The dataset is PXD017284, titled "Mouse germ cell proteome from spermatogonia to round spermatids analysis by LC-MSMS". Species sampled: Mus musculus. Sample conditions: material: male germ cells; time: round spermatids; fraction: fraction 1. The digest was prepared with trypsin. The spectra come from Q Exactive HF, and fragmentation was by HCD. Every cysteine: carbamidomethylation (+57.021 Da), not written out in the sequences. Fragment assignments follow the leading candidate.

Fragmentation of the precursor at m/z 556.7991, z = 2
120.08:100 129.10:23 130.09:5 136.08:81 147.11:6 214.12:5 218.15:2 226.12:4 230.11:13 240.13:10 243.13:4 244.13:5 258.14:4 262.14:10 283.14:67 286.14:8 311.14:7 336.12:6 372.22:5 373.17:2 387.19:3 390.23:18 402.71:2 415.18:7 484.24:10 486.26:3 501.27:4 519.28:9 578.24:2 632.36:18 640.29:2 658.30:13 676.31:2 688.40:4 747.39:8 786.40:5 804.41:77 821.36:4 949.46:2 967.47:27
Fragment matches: 129.10 y1-18, 130.09 y1-17, 147.11 y1, 218.15 y2, 688.40 y6, 949.46 b9-17
Peptide: [-17.0265]-QAELDKVQAK - strong, 90%
Modifications: cyclisation to pyroglutamate on the N-terminus; Calculated mass: 1111.5873 Da; Explained intensity: 7%; Bond coverage: 3 of 9; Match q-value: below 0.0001; From protein: Dynein axonemal heavy chain 8 (Dnah8, Q91XQ0); Species: Mus musculus; Neutral mass: 1111.584 Da; Residues whose order the peaks leave open: Q1-L4, D5-Q8
Another precursor seems to contribute: FYGDLEKDK (2+), giving 262.14 y2, 311.14 b2, 390.23 y3, 519.28 y4, 632.36 y5, 747.39 y6, 804.41 y7, 967.47 y8